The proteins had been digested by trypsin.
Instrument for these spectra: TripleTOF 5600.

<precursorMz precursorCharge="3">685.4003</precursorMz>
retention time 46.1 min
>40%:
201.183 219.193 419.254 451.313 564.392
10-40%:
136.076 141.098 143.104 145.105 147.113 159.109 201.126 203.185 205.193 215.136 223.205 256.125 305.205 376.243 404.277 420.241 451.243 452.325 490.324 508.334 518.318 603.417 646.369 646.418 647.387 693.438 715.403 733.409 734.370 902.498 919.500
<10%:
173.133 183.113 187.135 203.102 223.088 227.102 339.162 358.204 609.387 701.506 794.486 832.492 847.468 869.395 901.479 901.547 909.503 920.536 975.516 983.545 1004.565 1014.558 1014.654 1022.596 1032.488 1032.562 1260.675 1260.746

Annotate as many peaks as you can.
y1 (451.313), y2 (564.392), y3 (693.438), y4 (794.486), y5 (909.503), y6 (1022.596), b1 (419.254), b2 (518.318), b3 (646.369), b4 (733.409), b6 (919.500), b9 (1260.675), y6-H2O (1004.565), b4-H2O (715.403), b6-H2O (901.479), a2 (490.324)

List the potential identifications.
[iTRAQ8plex]-NVQSVSIIDTELK[iTRAQ8plex]
Confidence: confident, 99%

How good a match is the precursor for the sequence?
By calculation the m/z is 685.4033, which means an error of -4.4 ppm.

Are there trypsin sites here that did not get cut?
None.

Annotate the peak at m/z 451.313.
What appears at m/z 451.313 is y1, namely the last residue (K), charge 1+.

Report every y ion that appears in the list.
y1, y2, y3, y4, y5 and y6.